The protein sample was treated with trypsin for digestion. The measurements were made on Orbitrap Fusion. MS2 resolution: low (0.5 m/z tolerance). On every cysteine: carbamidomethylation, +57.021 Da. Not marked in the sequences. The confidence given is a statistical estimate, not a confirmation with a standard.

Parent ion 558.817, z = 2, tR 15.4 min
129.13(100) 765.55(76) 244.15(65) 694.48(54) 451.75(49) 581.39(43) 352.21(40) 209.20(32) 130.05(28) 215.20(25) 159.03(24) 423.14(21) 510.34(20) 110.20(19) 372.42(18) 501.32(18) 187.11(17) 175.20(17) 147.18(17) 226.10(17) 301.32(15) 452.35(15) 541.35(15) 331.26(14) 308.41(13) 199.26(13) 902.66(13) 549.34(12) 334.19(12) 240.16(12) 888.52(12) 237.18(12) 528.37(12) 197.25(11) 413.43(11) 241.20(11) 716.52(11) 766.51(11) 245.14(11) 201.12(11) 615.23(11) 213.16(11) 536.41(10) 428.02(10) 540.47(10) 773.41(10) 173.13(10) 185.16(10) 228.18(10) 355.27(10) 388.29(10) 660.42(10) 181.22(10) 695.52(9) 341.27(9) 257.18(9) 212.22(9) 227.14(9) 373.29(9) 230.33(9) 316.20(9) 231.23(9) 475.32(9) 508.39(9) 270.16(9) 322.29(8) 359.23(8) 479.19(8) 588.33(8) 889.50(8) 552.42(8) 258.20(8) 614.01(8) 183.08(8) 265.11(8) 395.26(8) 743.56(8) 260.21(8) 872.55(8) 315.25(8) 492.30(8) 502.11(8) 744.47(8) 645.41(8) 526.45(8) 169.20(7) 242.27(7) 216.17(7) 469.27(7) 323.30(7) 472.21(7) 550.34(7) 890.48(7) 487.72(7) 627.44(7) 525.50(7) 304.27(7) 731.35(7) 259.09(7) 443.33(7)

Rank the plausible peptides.
- DVHAIAHVVR, probability 99%

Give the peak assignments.
| m/z | ion |
|---|---|
| 110.20 | imm. H |
| 175.20 | y1+ |
| 187.11 | a2+ |
| 215.20 | b2+ |
| 257.18 | y2-NH3+ |
| 334.19 | b3-H2O+ |
| 352.21 | b3+ |
| 355.27 | y3-H2O+ |
| 373.29 | y3+ |
| 395.26 | a4+ |
| 423.14 | b4+ |
| 451.75 | y8++ |
| 492.30 | y4-H2O+ |
| 501.32 | y9++ |
| 510.34 | y4+ |
| 536.41 | b5+ |
| 581.39 | y5+ |
| 694.48 | y6+ |
| 695.52 | y6+ isotope |
| 765.55 | y7+ |
| 766.51 | y7+ isotope |
| 902.66 | y8+ |